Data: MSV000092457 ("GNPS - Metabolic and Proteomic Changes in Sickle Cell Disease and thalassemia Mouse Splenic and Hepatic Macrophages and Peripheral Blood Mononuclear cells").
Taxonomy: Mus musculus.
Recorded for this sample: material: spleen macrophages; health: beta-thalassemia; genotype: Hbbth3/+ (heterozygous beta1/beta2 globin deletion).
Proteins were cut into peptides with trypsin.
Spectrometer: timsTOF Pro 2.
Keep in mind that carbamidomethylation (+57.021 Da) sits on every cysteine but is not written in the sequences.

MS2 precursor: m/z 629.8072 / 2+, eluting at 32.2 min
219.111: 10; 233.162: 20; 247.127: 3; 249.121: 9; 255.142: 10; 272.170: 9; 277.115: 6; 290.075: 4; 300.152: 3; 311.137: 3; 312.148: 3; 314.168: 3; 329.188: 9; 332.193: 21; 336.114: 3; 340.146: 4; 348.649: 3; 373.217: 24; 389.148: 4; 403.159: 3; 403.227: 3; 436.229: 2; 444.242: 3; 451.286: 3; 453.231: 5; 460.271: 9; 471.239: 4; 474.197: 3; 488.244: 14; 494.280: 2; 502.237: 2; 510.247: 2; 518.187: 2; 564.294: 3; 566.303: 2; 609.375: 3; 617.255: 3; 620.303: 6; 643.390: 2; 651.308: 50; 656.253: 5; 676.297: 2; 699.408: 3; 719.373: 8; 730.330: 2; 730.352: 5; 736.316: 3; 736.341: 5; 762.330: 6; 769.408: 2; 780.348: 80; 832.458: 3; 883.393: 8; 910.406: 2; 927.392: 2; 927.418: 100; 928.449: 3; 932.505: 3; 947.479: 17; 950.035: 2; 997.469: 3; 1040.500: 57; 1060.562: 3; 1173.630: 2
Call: AFLFEYDTPR
Confidence: 99%
Lower-ranked matches: nothing close
Mods: none | Molecular formula: C60H83N13O17 | Monoisotopic mass: 1257.6030 Da | Protein match: P2X purinoceptor (P2rx4, Q9Z257) | Observed mass: 1257.600 Da | Order not shown by the fragments: A1-F2, P9-R10
Peak labels:
219.111: 10 "b2"; 233.162: 20 "none"; 247.127: 3 "none"; 249.121: 9 "internal-FE-CO"; 255.142: 10 "y2-NH3"; 272.170: 9 "y2"; 277.115: 6 "internal-FE"; 290.075: 4 "none"; 300.152: 3 "none"; 311.137: 3 "none"; 312.148: 3 "none"; 314.168: 3 "none"; 329.188: 9 "none"; 332.193: 21 "b3"; 336.114: 3 "none"; 340.146: 4 "none"; 348.649: 3 "none"; 373.217: 24 "y3"; 389.148: 4 "none"; 403.159: 3 "none"; 403.227: 3 "none"; 436.229: 2 "none"; 444.242: 3 "none"; 451.286: 3 "none"; 453.231: 5 "none"; 460.271: 9 "none"; 471.239: 4 "none"; 474.197: 3 "none"; 488.244: 14 "y4"; 494.280: 2 "none"; 502.237: 2 "none"; 510.247: 2 "none"; 518.187: 2 "none"; 564.294: 3 "none"; 566.303: 2 "none"; 609.375: 3 "none"; 617.255: 3 "none"; 620.303: 6 "none"; 643.390: 2 "none"; 651.308: 50 "y5"; 656.253: 5 "none"; 676.297: 2 "none"; 699.408: 3 "none"; 719.373: 8 "none"; 730.330: 2 "none"; 730.352: 5 "none"; 736.316: 3 "none"; 736.341: 5 "none"; 762.330: 6 "none"; 769.408: 2 "none"; 780.348: 80 "y6"; 832.458: 3 "none"; 883.393: 8 "none"; 910.406: 2 "none"; 927.392: 2 "none"; 927.418: 100 "y7"; 928.449: 3 "none"; 932.505: 3 "none"; 947.479: 17 "none"; 950.035: 2 "none"; 997.469: 3 "none"; 1040.500: 57 "y8"; 1060.562: 3 "none"; 1173.630: 2 "none"